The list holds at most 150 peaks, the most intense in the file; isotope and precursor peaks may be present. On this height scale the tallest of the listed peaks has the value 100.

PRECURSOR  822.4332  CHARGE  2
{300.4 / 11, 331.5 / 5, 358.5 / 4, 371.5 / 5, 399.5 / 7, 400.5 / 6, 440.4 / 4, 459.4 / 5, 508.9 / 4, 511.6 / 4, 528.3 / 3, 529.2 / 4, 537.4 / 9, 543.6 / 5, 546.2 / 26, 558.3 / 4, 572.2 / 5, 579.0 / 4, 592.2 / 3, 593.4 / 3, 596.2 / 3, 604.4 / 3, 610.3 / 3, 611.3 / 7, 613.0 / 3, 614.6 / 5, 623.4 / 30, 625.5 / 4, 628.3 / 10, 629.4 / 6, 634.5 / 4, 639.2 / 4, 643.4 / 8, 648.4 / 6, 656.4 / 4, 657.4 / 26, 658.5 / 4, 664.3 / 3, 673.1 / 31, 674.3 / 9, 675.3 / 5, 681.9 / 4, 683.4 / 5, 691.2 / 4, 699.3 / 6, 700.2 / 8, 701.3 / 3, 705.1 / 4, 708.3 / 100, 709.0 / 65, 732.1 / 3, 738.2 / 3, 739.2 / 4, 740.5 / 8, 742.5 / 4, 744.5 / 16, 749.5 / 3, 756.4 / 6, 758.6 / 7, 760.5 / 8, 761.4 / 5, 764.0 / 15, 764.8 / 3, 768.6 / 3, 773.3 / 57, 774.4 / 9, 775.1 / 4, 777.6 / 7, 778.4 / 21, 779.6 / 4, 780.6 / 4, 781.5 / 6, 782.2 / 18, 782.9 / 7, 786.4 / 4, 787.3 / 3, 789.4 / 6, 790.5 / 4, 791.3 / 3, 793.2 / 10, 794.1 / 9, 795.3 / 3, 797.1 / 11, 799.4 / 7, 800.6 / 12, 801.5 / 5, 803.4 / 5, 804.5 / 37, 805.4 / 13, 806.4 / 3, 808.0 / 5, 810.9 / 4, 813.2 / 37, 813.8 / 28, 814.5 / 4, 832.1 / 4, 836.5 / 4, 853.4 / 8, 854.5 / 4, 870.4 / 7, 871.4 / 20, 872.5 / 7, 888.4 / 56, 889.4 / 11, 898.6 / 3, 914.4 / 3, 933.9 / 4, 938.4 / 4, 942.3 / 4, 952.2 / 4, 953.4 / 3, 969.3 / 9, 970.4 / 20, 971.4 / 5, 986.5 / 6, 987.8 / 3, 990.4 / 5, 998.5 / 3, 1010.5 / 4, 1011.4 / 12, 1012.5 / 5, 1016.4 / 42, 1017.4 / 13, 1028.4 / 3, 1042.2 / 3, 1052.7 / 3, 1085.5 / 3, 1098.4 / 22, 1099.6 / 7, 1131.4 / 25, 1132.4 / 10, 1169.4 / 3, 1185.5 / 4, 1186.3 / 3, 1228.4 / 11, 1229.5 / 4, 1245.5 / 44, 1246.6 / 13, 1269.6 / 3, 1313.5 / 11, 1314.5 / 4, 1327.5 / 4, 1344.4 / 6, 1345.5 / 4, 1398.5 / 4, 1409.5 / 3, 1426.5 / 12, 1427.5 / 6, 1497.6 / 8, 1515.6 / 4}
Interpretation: VEAVNDKDVQSGAIAK
Probability: 99%
PTMs: none
Calculated monoisotopic mass: 1642.8526 Da
Backbone bonds with an ion: 13 of 15
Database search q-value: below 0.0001
Organism: Bemisia tabaci
Residues the ladder does not order: V1-E2, G12-A13
Peak annotations: 546.2 y6, 623.4 y12(2+), 628.3 b6, 657.4 b13(2+), 673.1 y13(2+), 674.3 y7, 708.3 y14(2+), 738.2 b7-H2O, 739.2 b7-NH3, 773.3 y8, 774.4 y8+i, 813.2 prec-H2O(2+), 870.4 y9-H2O, 871.4 b8, 872.5 b8+i, 888.4 y9, 889.4 y9+i, 970.4 b9, 971.4 b9+i, 998.5 y10-H2O, 1016.4 y10, 1017.4 y10+i, 1098.4 b10, 1099.6 b10+i, 1131.4 y11, 1132.4 y11+i, 1185.5 b11, 1186.3 b11+i, 1228.4 y12-NH3, 1229.5 y12-NH3+i, 1245.5 y12, 1246.6 y12+i, 1313.5 b13, 1314.5 b13+i, 1327.5 y13-NH3, 1409.5 b14-NH3, 1426.5 b14, 1427.5 b14+i, 1497.6 b15

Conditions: The material is from Bemisia tabaci. Sample conditions: material: whole adult insects; medium: cotton seedlings. Digested with trypsin. MS instrument: LTQ Orbitrap Velos. Expect fragment mass errors of up to 0.5 m/z.